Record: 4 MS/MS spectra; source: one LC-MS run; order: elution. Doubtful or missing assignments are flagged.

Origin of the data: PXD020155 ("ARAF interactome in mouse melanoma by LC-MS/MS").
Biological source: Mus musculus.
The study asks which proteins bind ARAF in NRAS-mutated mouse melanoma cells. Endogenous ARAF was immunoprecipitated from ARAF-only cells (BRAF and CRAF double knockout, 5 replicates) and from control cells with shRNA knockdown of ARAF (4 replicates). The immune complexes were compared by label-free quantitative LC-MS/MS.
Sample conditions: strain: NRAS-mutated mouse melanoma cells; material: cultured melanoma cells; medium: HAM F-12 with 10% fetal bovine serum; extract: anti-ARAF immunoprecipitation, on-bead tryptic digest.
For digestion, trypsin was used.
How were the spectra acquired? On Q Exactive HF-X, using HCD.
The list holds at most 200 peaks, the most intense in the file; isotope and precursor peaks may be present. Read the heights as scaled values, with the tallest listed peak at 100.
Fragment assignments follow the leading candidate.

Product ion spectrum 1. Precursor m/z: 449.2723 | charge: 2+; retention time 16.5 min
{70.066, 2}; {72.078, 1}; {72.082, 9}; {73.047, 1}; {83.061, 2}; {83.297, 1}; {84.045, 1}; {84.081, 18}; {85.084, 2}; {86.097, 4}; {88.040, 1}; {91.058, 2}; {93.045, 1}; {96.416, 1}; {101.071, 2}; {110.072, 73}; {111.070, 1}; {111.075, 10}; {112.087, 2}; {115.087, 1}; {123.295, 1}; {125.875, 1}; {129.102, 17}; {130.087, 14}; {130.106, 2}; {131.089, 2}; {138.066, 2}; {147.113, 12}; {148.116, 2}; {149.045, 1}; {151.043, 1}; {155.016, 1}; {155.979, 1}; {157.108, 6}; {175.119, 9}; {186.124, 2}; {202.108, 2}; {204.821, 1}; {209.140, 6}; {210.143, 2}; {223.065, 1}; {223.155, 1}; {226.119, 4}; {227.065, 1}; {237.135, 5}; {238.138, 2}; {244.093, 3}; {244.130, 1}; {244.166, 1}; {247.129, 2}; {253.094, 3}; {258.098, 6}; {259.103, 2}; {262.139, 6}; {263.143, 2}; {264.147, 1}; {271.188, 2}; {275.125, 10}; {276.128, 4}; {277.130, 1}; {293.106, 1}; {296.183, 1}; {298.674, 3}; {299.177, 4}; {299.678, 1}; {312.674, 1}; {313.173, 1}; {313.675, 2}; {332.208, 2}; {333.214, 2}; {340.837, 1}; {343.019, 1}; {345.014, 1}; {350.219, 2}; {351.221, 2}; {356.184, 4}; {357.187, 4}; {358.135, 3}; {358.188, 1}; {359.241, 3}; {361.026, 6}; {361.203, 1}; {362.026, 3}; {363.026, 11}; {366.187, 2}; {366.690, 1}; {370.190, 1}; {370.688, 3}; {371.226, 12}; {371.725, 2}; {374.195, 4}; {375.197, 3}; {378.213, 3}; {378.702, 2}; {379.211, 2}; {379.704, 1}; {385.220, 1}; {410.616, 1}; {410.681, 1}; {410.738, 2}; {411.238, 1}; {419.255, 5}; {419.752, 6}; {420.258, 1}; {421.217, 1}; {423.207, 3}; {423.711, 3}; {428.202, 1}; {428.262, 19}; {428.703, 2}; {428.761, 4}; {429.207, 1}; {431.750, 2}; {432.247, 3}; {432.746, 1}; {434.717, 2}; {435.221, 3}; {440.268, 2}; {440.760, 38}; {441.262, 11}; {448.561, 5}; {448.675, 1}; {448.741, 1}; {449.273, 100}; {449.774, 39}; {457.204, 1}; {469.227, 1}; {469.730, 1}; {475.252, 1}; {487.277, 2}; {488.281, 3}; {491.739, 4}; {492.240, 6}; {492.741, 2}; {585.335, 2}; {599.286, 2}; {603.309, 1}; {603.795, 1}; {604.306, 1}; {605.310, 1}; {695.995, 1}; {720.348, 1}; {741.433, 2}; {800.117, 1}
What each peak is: 70.066: imm. P, 84.045: imm. E-H2O, 86.097: imm. L/I, 112.087: imm. R-NH3, 157.108: y1-H2O, 175.119: y1, 296.183: b2-NH3, 359.241: y3, 371.226: y6²⁺, 371.725: y6²⁺ M+1, 440.268: prec-H2O²⁺, 440.760: prec-NH3²⁺, 441.262: prec-NH3²⁺ M+1, 449.273: prec²⁺, 449.774: prec²⁺ M+1, 488.281: y4, 585.335: y5, 741.433: y6
Leading candidate: RRPEALR (0.95)
Monoisotopic mass: 896.5304 Da; Backbone bonds with an ion: 5 of 6; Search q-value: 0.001; Precursor neutral mass: 896.530 Da
Likely interfering peptide: HHVLHDQNVDK/3 at m/z 447.89, with 147.113: y1, 262.139: y2, 275.125: b2, 374.195: b3, 475.252: y4, 487.277: b4, 603.309: y5

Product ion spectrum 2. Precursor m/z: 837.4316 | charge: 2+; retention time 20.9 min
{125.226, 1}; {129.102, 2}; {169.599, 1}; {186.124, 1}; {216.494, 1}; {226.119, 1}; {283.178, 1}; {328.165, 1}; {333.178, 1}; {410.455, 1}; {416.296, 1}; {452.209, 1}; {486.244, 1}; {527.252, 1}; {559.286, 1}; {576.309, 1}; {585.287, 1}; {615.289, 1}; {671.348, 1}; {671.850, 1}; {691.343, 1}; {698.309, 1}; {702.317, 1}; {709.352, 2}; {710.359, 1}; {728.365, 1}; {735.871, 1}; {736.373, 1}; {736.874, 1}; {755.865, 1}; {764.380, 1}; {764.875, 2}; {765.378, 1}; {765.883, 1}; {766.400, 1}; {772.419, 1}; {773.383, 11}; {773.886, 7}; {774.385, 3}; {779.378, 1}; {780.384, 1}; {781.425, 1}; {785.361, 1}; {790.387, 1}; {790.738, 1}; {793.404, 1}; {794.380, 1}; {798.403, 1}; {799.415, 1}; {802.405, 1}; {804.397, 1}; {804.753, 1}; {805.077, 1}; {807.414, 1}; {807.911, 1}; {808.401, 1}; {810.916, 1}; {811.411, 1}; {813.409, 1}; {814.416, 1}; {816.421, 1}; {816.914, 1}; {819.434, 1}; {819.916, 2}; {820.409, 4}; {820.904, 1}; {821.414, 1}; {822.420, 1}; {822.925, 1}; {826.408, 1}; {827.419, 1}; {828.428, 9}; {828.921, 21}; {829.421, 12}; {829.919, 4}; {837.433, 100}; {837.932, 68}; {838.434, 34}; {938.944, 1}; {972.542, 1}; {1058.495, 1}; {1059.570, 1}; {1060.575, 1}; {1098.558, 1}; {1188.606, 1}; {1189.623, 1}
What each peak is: 129.102: y1-H2O, 186.124: y2-H2O, 333.178: y3, 486.244: b5, 559.286: y5-NH3, 576.309: y5, 615.289: b6, 671.348: b13²⁺, 671.850: b13²⁺ M+1, 702.317: b7, 735.871: b14²⁺, 736.373: b14²⁺ M+1, 736.874: b14²⁺ M+2, 755.865: b15-NH3²⁺, 764.380: b15²⁺, 764.875: b15²⁺ M+1, 765.378: b15²⁺ M+2, 765.883: b15²⁺ M+3, 828.428: prec-H2O²⁺, 828.921: prec-NH3²⁺, 829.421: prec-NH3²⁺ M+1, 829.919: prec-NH3²⁺ M+2, 837.433: prec²⁺, 837.932: prec²⁺ M+1, 838.434: prec²⁺ M+2, 972.542: y9, 1059.570: y10, 1060.575: y10 M+1, 1098.558: b11, 1188.606: y11
Leading candidate: QGSGRESPSLVSREGK (0.90)
Monoisotopic mass: 1672.8493 Da; Backbone bonds with an ion: 7 of 15; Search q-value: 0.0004; Precursor neutral mass: 1672.849 Da

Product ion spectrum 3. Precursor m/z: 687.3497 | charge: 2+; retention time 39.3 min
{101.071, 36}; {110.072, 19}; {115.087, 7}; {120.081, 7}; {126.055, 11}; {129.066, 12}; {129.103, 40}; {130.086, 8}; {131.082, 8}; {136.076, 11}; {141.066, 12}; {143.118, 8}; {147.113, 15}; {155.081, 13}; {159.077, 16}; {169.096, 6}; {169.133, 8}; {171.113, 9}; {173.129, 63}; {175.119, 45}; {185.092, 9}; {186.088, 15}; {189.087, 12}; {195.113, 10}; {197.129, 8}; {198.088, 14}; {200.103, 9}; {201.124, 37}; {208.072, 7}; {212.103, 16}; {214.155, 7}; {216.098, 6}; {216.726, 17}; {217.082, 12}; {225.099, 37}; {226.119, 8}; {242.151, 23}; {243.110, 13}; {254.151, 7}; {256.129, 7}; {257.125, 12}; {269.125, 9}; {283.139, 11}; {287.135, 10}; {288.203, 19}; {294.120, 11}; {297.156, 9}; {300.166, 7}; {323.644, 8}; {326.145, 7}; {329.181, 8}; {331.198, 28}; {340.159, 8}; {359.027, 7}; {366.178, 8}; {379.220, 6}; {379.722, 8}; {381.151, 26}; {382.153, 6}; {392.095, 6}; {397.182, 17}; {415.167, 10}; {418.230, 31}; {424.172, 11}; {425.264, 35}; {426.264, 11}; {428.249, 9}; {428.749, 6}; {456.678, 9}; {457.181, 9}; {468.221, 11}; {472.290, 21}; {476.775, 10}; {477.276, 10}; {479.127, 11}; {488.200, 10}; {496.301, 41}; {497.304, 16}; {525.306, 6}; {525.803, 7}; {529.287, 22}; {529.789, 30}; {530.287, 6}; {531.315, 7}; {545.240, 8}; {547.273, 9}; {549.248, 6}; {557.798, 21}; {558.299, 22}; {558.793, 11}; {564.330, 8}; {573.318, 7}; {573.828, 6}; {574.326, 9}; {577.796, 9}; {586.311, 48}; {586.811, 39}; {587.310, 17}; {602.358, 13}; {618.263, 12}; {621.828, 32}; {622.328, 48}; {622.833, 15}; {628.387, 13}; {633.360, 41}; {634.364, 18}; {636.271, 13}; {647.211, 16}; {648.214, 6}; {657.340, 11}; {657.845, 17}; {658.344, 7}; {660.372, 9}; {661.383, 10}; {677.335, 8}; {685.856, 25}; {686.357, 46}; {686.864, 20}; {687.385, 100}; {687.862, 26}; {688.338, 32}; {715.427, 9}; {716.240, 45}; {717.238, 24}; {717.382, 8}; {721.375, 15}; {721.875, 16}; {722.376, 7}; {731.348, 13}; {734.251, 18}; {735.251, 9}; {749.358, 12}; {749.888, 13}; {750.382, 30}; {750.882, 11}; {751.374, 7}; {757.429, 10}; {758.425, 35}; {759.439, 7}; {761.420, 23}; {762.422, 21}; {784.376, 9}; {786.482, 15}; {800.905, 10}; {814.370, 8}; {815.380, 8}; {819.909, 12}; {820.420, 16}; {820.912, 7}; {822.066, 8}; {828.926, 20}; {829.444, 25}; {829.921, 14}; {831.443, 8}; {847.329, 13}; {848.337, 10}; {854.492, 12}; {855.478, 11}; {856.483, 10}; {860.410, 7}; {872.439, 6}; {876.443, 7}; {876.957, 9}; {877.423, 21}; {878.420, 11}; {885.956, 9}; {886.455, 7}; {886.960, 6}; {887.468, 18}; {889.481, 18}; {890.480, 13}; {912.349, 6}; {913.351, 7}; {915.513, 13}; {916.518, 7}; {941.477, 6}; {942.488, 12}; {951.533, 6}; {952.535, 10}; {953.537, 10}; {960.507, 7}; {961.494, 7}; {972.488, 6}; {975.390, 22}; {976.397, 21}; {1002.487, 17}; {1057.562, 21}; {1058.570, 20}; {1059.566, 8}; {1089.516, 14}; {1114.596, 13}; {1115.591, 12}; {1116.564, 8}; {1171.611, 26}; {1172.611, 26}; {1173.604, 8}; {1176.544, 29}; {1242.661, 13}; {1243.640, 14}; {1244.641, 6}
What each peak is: 101.071: imm. Q, 129.103: y1-H2O, 130.086: y1-NH3, 147.113: y1, 189.087: a2, 217.082: b2, 331.198: y3, 418.230: y4, 531.315: y5, 602.358: y6, 715.427: y7, 786.482: y8, 915.513: y9, 916.518: y9 M+1
Leading candidate: SENQEALAISPSK (0.90)
Monoisotopic mass: 1372.6834 Da; Backbone bonds with an ion: 9 of 12; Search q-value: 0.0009; Precursor neutral mass: 1372.685 Da

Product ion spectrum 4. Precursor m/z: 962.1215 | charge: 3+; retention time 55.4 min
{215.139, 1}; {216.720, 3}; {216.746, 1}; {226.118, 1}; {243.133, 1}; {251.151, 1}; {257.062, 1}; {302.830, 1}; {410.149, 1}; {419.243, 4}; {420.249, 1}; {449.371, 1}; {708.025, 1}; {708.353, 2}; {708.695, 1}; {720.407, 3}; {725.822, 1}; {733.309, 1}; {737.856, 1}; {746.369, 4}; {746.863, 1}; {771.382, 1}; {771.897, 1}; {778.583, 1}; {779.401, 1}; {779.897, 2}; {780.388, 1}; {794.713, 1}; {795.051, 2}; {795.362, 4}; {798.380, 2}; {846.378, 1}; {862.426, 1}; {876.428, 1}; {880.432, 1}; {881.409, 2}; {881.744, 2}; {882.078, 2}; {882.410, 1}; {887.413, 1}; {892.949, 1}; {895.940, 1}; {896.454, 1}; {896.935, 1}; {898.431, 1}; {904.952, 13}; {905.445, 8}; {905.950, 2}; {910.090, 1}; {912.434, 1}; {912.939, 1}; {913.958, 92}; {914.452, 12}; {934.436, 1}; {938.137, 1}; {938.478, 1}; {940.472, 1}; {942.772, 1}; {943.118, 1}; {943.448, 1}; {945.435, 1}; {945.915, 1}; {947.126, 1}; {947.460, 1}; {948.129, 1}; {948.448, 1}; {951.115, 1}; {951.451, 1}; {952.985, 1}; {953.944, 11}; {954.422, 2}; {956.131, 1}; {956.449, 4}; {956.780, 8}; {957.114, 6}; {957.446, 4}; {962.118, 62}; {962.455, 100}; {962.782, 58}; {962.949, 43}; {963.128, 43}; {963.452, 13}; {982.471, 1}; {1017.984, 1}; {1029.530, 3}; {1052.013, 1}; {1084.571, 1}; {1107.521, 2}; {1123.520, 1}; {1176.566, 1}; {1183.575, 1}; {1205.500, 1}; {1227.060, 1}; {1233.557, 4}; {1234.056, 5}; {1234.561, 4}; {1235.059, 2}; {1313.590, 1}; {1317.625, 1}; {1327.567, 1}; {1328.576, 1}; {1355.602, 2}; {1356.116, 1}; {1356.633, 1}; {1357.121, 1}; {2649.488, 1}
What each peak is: 215.139: a2, 243.133: b2, 419.243: y3, 420.249: y3 M+1, 779.401: y12²⁺, 779.897: y12²⁺ M+1, 846.378: b14²⁺, 881.409: y21³⁺, 881.744: y21³⁺ M+1, 882.078: y21³⁺ M+2, 882.410: y21³⁺ M+3, 912.434: y14²⁺, 912.939: y14²⁺ M+1, 956.131: prec-H2O³⁺, 956.449: prec-NH3³⁺, 956.780: prec-NH3³⁺ M+1, 957.114: prec-NH3³⁺ M+2, 957.446: prec-NH3³⁺ M+3, 962.118: prec³⁺, 962.455: prec³⁺ M+1, 962.782: prec³⁺ M+2, 1176.566: y9-NH3, 1233.557: b20²⁺, 1234.056: b20²⁺ M+1, 1234.561: b20²⁺ M+2, 1235.059: b20²⁺ M+3, 1327.567: b11, 1328.576: b11 M+1, 1355.602: b22²⁺
Leading candidate: LEMEMEAARHEHQVMLMRQDLMR (0.60)
Precursor neutral mass: 2883.343 Da